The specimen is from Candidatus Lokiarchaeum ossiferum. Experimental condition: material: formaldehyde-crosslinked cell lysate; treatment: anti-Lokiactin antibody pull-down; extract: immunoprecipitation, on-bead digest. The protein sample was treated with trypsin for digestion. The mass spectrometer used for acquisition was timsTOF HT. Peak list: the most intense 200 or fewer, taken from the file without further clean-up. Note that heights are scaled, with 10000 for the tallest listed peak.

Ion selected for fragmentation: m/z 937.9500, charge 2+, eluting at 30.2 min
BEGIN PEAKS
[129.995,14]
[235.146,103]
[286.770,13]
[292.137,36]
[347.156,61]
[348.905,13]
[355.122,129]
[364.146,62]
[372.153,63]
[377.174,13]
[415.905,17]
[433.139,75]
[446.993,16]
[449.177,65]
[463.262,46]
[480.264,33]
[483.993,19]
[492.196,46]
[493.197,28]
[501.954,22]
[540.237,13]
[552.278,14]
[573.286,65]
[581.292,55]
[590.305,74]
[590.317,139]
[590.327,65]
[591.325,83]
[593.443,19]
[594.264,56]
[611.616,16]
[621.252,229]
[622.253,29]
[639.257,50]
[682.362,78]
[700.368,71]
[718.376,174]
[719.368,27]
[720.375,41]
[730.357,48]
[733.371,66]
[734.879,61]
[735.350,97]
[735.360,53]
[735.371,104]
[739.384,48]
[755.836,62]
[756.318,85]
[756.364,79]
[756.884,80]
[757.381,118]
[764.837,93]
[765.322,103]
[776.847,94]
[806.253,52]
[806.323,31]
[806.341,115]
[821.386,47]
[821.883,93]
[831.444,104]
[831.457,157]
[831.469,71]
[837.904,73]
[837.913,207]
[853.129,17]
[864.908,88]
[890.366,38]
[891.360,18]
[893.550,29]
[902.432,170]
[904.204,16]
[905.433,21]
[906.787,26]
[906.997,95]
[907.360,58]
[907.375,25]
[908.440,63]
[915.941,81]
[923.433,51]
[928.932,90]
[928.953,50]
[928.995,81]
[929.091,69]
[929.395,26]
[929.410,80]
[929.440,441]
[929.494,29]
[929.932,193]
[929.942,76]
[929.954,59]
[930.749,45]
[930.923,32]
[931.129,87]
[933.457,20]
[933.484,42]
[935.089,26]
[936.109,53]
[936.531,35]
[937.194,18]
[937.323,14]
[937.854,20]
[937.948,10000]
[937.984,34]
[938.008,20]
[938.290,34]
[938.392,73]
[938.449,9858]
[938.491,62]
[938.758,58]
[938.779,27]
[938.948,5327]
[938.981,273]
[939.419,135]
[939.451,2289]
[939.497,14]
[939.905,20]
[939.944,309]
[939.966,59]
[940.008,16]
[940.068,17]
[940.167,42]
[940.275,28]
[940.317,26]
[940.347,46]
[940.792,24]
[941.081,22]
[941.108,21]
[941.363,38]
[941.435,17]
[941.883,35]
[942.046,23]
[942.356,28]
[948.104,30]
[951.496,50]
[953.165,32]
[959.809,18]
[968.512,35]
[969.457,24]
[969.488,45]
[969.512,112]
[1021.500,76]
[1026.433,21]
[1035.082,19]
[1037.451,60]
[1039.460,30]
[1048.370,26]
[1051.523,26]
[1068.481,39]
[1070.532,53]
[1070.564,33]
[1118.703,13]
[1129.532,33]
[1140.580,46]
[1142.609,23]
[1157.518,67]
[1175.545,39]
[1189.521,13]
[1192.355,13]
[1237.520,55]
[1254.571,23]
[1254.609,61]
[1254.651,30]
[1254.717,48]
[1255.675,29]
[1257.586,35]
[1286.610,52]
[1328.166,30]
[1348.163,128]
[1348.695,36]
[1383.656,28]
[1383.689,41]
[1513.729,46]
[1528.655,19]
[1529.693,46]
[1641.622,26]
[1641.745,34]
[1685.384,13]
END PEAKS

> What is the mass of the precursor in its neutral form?
From (m/z − 1.00728) × 2 we get 1873.885 Da.

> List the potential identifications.
1. AEYQENATHLQQDLSK, probability 99%

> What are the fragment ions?
364.146 [b3], 372.153 [int(QEN)], 573.286 [y5-NH3], 590.317 [y5], 591.325 [y5 isotope], 621.252 [b5], 622.253 [b5 isotope], 700.368 [y6-H2O], 718.376 [y6], 755.836 [b13-H2O++], 756.318 [b13-NH3++], 756.364 [y13++], 764.837 [b13++], 806.323 [b7], 821.386 [b14++], 831.457 [y7], 837.904 [y14++], 864.908 [b15++], 890.366 [b8-NH3], 902.432 [y15++], 907.375 [b8], 928.932 [p-H2O++], 929.440 [p-NH3++], 929.942 [p-NH3++ isotope], 937.948 [p++], 951.496 [y8-NH3], 968.512 [y8], 1026.433 [b9-H2O], 1129.532 [a10], 1140.580 [y10], 1157.518 [b10], 1254.651 [y11], 1383.689 [y12], 1528.655 [b13], 1641.745 [b14]

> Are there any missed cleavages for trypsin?
There are none.

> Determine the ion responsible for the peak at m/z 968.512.
m/z 968.512, ion y8, the last 8 residues (HLQQDLSK), charge 1+.

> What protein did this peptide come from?
Transcription regulator TrmB N-terminal domain-containing protein (NEF87_001274, A0ABY6HQY6), residues 842 to 857.